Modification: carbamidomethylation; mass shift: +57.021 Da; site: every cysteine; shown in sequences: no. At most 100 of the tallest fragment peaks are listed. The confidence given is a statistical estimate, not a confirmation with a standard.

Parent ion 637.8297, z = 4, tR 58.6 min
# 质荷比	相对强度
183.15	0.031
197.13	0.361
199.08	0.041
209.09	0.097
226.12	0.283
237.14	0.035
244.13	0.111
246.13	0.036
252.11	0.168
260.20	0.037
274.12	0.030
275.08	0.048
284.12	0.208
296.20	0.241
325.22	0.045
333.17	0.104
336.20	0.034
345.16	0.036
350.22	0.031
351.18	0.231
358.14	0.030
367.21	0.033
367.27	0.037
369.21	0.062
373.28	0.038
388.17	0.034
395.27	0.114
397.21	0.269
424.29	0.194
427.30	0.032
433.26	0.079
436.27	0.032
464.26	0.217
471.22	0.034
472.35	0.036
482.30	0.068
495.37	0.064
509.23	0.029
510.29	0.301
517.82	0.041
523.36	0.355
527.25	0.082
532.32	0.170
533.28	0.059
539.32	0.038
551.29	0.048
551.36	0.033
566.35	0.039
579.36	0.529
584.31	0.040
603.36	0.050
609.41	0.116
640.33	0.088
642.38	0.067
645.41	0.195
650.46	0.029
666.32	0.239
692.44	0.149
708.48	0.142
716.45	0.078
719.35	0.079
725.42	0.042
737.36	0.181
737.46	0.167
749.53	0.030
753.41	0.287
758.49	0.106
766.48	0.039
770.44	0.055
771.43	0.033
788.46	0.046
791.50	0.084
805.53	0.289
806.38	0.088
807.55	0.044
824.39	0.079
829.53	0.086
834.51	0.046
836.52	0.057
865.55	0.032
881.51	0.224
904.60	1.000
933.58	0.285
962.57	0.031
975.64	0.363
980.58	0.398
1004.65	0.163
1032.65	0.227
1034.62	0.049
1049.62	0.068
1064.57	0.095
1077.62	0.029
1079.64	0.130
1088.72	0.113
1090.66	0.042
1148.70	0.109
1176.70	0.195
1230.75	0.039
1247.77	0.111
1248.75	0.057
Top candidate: HNVISN[Deamidated]ASCTTNCLAPVVHVILK
Probability correct: 0.99
Modifications: deamidation on N6; Precursor error: -1.6 ppm; Matched intensity: 35%; Backbone bonds with an ion: 17 of 22; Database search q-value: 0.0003; Precursor neutral mass: 2547.290 Da; Order taken from the database: H1-N2, C9-N12, L22-K23
Peak labels: b2 = 252.11, y2 = 260.20, int PVV = 296.20, b3-H2O = 333.17, int VVH = 336.20, int CLA = 345.16, int HVI = 350.22, b3 = 351.18, y3 = 373.28, int NCL = 388.17, int PVVH = 433.26, a4 = 436.27, b4 = 464.26, y4 = 472.35, int PVVHV = 532.32, b5-H2O = 533.28, b5 = 551.29, y5 = 609.41, int PVVHVI = 645.41, b6 = 666.32, y6 = 708.48, b7-H2O = 719.35, b7 = 737.36, b8-H2O = 806.38, y7 = 807.55, b8 = 824.39, y8 = 904.60, y9 = 975.64, y10 = 1088.72, y11 = 1248.75

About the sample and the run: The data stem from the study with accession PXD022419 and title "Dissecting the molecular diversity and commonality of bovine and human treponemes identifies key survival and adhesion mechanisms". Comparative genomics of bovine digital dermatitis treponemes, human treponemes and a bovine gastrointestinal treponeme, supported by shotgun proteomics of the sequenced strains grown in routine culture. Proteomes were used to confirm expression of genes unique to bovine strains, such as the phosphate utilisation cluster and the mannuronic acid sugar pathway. Experimental condition: organism: Treponema phagedenis; material: cell pellet. Enzymatic digestion was performed using trypsin. Data were collected on Q Exactive.